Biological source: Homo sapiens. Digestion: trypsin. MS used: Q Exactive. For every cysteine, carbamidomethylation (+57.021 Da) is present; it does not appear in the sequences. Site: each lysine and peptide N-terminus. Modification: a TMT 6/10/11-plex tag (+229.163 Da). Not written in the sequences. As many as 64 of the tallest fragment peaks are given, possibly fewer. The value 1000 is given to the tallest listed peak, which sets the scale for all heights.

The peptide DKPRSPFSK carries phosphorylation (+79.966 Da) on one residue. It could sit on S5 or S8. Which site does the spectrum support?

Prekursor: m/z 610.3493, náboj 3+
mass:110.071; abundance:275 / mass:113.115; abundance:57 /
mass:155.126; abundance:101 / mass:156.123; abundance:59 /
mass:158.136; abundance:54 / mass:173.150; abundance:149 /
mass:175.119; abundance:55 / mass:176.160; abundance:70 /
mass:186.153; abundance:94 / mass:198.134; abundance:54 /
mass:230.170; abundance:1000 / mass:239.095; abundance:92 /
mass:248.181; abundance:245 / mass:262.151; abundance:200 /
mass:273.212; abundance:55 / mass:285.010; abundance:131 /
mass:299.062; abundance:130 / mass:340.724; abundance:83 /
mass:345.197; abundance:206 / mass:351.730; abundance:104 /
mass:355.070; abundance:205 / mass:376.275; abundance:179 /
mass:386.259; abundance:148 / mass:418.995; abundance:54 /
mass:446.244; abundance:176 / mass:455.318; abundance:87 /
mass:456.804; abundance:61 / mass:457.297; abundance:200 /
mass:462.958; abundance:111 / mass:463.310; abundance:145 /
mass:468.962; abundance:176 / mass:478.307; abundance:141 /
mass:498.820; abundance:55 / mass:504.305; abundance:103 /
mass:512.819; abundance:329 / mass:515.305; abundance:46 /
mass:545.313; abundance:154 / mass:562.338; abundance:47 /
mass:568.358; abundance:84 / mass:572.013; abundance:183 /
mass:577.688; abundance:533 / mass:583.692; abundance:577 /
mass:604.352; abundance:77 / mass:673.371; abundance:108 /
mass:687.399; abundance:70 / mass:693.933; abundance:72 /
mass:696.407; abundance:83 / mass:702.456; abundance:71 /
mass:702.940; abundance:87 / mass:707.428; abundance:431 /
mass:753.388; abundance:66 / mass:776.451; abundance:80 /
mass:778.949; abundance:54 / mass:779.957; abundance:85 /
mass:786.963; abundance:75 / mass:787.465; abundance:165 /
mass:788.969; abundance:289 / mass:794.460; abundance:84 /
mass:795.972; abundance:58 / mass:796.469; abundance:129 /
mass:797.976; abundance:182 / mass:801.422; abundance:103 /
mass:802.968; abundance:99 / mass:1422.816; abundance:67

The site that agrees with y2 at 463.310 and y4 at 707.428 is S5 and not S8. The location is S5: DKPRS[Phospho]PFSK.

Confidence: 0.99
Peak labels: intact tag = 230.17, b1 = 345.20, b2++ = 351.73, y1 = 376.28, y2 = 463.31, b4++ = 478.31, b5-H3PO4++ = 512.82, y7-H3PO4++ = 515.31, precursor-H3PO4+++ = 577.69, y8-H3PO4++ = 693.93, b2 = 702.46, y4 = 707.43, y5-H3PO4 = 776.45